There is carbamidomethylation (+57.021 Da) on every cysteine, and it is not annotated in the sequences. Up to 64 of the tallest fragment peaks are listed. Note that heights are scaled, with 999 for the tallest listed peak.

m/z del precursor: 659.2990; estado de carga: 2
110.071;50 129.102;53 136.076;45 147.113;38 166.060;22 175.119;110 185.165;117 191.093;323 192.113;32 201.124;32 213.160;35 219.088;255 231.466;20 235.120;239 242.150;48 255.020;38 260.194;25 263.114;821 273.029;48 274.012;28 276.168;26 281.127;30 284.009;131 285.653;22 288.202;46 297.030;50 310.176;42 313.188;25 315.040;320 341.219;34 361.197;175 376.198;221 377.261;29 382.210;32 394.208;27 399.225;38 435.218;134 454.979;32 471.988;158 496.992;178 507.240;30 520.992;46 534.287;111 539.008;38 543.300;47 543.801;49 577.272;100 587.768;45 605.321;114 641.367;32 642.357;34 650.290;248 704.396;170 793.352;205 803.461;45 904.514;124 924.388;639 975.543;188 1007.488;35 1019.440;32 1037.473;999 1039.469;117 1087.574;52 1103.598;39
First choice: (ac)-THLMSESEWR
Conf.: 99%
Alternatives: nothing close
Modified residues: acetylation on the N-terminus | Matched intensity: 48% | Source protein: Cyclin-dependent kinases regulatory subunit 1 (CKS1B, P61024) | Location: 35-44 | Protein's organism: Homo sapiens | Residues whose order the peaks leave open: S5-E6, S7-E8
Fragment ions: imm H = 110.071, y1 = 175.119, b2-H2O = 263.114, b2 = 281.127, y2 = 361.197, b3-H2O = 376.198, b3 = 394.208, b4-H2O = 507.240, y4 = 577.272, y9++ = 587.768, precursor-H2O++ = 650.290, y6 = 793.352, y7 = 924.388, y8 = 1037.473

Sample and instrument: The biological source of the sample is Homo sapiens. Proteins were proteolysed with trypsin. Fragmentation | HCD.